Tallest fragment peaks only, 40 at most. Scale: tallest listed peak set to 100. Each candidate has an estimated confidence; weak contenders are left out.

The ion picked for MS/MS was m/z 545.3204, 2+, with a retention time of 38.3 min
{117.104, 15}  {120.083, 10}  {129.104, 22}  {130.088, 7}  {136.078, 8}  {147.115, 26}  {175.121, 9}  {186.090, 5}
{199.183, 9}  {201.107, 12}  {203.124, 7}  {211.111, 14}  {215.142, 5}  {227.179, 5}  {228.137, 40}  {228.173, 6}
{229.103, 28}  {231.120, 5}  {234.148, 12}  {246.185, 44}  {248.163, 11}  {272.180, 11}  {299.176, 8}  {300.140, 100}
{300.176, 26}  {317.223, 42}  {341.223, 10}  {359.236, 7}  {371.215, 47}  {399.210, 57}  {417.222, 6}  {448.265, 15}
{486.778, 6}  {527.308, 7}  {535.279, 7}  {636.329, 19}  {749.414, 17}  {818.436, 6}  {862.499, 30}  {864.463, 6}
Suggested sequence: VQLITTADTK - 0.99
Monoisotopic mass: 1088.6077 Da; Precursor error: +17.0 ppm; Explained intensity: 29%; Backbone bonds with an ion: 6 of 9; Protein: Cell shape-determining protein MreC (mreC, A0AAW9K013); Protein positions: 171-180; Species: Carnobacterium maltaromaticum; Neutral mass: 1088.626 Da; Order not fixed by the main ion series: V1-Q2, T6-D8
Fragment assignments:
{117.104, 15}(n/a)  {120.083, 10}(n/a)  {129.104, 22}(y1-H2O+)  {130.088, 7}(y1-NH3+)  {136.078, 8}(n/a)  {147.115, 26}(y1+)  {175.121, 9}(n/a)  {186.090, 5}(n/a)
{199.183, 9}(n/a)  {201.107, 12}(n/a)  {203.124, 7}(n/a)  {211.111, 14}(b2-NH3+)  {215.142, 5}(n/a)  {227.179, 5}(n/a)  {228.137, 40}(b2+)  {228.173, 6}(n/a)
{229.103, 28}(n/a)  {231.120, 5}(n/a)  {234.148, 12}(n/a)  {246.185, 44}(n/a)  {248.163, 11}(y2+)  {272.180, 11}(n/a)  {299.176, 8}(n/a)  {300.140, 100}(n/a)
{300.176, 26}(n/a)  {317.223, 42}(n/a)  {341.223, 10}(b3+)  {359.236, 7}(n/a)  {371.215, 47}(n/a)  {399.210, 57}(n/a)  {417.222, 6}(n/a)  {448.265, 15}(n/a)
{486.778, 6}(y9-H2O++)  {527.308, 7}(n/a)  {535.279, 7}(y5+)  {636.329, 19}(y6+)  {749.414, 17}(y7+)  {818.436, 6}(n/a)  {862.499, 30}(y8+)  {864.463, 6}(n/a)

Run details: Experimental condition: material: bacterial cells; medium: meat simulation medium; time: exponential growth phase. Digestion was done with trypsin. Note that the data were acquired on Q Exactive HF-X with HCD fragmentation.